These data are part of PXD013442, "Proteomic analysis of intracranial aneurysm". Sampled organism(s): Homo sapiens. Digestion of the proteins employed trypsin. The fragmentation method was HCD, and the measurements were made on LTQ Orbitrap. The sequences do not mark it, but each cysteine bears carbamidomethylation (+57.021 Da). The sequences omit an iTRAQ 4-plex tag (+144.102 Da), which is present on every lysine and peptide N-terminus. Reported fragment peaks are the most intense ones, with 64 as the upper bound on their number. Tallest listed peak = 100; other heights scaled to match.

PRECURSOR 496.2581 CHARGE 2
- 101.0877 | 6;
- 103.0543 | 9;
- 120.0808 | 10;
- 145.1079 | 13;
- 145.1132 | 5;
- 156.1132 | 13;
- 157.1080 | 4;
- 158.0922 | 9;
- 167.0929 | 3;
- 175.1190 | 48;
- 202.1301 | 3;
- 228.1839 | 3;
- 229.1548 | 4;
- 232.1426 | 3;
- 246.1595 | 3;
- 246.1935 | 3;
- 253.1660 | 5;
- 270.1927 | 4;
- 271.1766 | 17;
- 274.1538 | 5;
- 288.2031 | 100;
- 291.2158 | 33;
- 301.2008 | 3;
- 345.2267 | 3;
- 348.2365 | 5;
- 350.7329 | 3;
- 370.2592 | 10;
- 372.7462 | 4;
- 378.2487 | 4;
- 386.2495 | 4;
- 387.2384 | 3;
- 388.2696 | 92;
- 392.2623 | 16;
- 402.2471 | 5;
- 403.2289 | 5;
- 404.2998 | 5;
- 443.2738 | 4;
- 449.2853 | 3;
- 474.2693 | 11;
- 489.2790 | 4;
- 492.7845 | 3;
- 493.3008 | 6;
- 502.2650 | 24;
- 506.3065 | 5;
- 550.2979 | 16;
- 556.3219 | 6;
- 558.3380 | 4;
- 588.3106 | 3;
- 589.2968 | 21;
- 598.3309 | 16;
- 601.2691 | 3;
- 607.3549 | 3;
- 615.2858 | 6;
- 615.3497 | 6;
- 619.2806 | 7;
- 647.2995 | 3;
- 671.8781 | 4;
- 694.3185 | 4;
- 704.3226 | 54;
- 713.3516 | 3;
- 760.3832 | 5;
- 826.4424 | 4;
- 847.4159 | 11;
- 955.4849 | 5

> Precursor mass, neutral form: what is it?
990.502 Da = 2 × (m/z − 1.00728).

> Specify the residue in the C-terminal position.
The residue is arginine (R).

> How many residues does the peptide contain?
Residue count: 7.

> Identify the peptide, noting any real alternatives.
SLEDDIR (prob. 99%)

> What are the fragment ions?
145.1079 -> intact tag | 157.1080 -> y(1)-H2O | 158.0922 -> y(1)-NH3 | 175.1190 -> y(1) | 232.1426 -> b(1) | 270.1927 -> y(2)-H2O | 271.1766 -> y(2)-NH3 | 288.2031 -> y(2) | 345.2267 -> b(2) | 403.2289 -> y(3) | 474.2693 -> b(3) | 589.2968 -> b(4) | 647.2995 -> y(5) | 704.3226 -> b(5) | 760.3832 -> y(6)

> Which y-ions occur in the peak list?
y1, y2, y3, y5 and y6.